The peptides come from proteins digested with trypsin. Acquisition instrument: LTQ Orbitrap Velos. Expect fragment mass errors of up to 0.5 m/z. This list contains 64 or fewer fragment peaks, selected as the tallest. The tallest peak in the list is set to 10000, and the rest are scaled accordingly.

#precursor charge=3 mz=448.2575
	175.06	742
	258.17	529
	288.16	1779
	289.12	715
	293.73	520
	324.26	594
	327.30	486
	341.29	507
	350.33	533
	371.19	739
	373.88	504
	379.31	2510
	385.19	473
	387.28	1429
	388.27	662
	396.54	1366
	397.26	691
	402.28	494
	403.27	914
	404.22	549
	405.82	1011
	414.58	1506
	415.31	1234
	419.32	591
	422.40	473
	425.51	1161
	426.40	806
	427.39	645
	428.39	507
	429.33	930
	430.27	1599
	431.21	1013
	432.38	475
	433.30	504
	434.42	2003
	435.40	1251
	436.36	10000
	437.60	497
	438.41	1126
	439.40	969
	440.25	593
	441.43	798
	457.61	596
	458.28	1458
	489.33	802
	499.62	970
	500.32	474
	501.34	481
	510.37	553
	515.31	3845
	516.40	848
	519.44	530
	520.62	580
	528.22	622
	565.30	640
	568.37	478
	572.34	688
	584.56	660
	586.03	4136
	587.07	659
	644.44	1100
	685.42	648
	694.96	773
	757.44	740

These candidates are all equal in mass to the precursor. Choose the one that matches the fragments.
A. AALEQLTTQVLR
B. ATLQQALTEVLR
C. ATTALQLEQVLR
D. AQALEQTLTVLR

It is C, ATTALQLEQVLR.

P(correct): 99%
Identified fragments: 175.06 y1; 288.16 y2; 387.28 y3; 515.31 y4; 644.44 y5; 757.44 y6; 379.31 y6++; 586.03 y10++; 458.28 b5; 414.58 b8++; 434.42 y7-H2O++; 405.82 b8-H2O++; 430.27 a5; 516.40 y4 isotope